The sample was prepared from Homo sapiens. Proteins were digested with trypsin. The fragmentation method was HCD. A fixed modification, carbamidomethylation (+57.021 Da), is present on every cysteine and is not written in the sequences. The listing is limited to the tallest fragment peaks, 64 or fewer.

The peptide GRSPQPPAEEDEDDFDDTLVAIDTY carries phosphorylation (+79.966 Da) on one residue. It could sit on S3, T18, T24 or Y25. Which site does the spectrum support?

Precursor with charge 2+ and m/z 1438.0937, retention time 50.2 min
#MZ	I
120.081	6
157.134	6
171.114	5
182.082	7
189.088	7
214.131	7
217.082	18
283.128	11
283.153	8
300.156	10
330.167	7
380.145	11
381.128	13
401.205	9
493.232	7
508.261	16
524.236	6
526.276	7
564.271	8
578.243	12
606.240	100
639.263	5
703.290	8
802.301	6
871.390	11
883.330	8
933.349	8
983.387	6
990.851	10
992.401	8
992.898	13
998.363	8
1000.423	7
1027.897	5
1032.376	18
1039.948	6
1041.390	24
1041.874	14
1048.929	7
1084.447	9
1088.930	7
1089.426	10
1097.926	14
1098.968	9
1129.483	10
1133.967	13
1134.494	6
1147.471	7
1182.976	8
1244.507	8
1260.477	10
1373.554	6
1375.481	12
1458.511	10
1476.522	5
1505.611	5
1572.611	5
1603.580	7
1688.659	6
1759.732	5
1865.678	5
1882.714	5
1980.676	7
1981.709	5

S3 bears the modification, and the peptide is GRS(ph)PQPPAEEDEDDFDDTLVAIDTY. Looking at b3 at 381.128, b5 at 606.240 and b8 at 871.390, the match is with S3, not with T18. Fits S3, not T24: b5 at 606.240, b18++ at 1041.390 and b19++ at 1097.926. A modification at S3 accounts for b5 at 606.240, b18++ at 1041.390 and b19++ at 1097.926, whereas one at Y25 does not.

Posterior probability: 99%
Identified fragments: 182.082: y1 +Y, 283.128: y2 +T, 214.131: b2 +GR, 381.128: b3 +S(ph), 606.240: b5 +PQ, 703.290: b6 +P, 871.390: b8 +PA, 1000.423: b9 +E, 1129.483: b10 +E, 1244.507: b11 +D, 1373.554: b12 +E, 1603.580: b14 +DD, 802.301: b14++, 1865.678: b16 +FD, 933.349: b16++, 1980.676: b17 +D, 990.851: b17++, 1041.390: b18++ +T, 1097.926: b19++ +L, 1147.471: b20++ +V, 1182.976: b21++ +A, 380.145: y3-H2O, 493.232: y4-H2O, 564.271: y5-H2O, 283.153: b3-H3PO4, 508.261: b5-H3PO4, 983.387: b9-NH3, 1505.611: b14-H3PO4, 1882.714: b17-H3PO4, 992.401: b18-H3PO4++, 1032.376: b18-H2O++, 1048.929: b19-H3PO4++, 1088.930: b19-H2O++, 1089.426: b19-NH3++, 578.243: a5, 171.114: int VA, 189.088: int DT-CO, 217.082: int DT, 300.156: int AID, 330.167: int DTL, 401.205: int AIDT, 524.236: int PPAEE, 639.263: int PPAEED, 120.081: imm F, 992.898: b18-H3PO4++ isotope